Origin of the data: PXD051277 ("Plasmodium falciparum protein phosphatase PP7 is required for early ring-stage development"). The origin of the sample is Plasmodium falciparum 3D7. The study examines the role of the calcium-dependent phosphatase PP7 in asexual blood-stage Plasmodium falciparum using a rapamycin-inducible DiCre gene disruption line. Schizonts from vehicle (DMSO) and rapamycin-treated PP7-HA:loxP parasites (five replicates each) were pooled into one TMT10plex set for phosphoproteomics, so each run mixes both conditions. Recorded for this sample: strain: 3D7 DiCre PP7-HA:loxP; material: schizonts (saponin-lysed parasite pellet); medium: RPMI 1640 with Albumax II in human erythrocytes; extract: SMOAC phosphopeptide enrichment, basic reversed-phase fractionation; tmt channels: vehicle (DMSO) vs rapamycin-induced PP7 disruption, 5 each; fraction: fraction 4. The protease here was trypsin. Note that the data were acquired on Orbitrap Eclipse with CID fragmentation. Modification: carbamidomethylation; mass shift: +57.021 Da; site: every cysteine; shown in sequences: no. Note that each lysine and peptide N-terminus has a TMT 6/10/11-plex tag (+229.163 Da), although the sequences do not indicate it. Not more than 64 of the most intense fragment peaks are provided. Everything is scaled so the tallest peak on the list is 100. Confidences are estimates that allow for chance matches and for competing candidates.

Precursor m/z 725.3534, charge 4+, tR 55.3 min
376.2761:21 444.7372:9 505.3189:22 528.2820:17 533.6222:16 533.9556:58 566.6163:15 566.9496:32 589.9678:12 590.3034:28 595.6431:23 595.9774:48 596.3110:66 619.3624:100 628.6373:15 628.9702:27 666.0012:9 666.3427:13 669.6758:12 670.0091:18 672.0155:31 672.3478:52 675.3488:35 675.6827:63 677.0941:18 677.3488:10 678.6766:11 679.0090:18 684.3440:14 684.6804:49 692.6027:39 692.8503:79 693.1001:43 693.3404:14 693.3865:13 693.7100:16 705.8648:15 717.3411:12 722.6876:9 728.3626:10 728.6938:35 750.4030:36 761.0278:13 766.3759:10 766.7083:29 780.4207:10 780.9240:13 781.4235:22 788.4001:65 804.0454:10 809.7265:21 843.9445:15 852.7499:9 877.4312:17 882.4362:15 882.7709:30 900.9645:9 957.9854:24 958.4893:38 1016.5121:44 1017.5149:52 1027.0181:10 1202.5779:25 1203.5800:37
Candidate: ENVTDIDADKGS[+79.9663]NNHMNEK, 90%
Modifications: phosphorylation on S12; Chemical formula: C108[13C]12H196N30[15N]3O45PS; Calculated mass: 2897.3835 Da; Mass error: +0.3 ppm; Bond coverage: 8 of 18; Source protein: Uncharacterized protein (PF3D7_1124300, Q8IIC0); Location: 222-240; Precursor neutral mass: 2897.384 Da
Peaks accounted for:
376.2761 21 y_1
444.7372 9 ?
505.3189 22 y_2
528.2820 17 ?
533.6222 16 ?
533.9556 58 ?
566.6163 15 ?
566.9496 32 ?
589.9678 12 ?
590.3034 28 ?
595.6431 23 ?
595.9774 48 ?
596.3110 66 ?
619.3624 100 y_3
628.6373 15 ?
628.9702 27 ?
666.0012 9 ?
666.3427 13 ?
669.6758 12 ?
670.0091 18 ?
672.0155 31 ?
672.3478 52 ?
675.3488 35 ?
675.6827 63 ?
677.0941 18 ?
677.3488 10 ?
678.6766 11 ?
679.0090 18 ?
684.3440 14 ?
684.6804 49 ?
692.6027 39 ?
692.8503 79 ?
693.1001 43 ?
693.3404 14 ?
693.3865 13 ?
693.7100 16 ?
705.8648 15 ?
717.3411 12 ?
722.6876 9 ?
728.3626 10 ?
728.6938 35 ?
750.4030 36 y_4
761.0278 13 ?
766.3759 10 ?
766.7083 29 ?
780.4207 10 b_10++
780.9240 13 b_10++ 13C
781.4235 22 b_10++ 13C2
788.4001 65 b_5
804.0454 10 ?
809.7265 21 ?
843.9445 15 ?
852.7499 9 ?
877.4312 17 ?
882.4362 15 ?
882.7709 30 ?
900.9645 9 ?
957.9854 24 ?
958.4893 38 ?
1016.5121 44 b_7
1017.5149 52 b_7 13C
1027.0181 10 ?
1202.5779 25 b_9
1203.5800 37 ?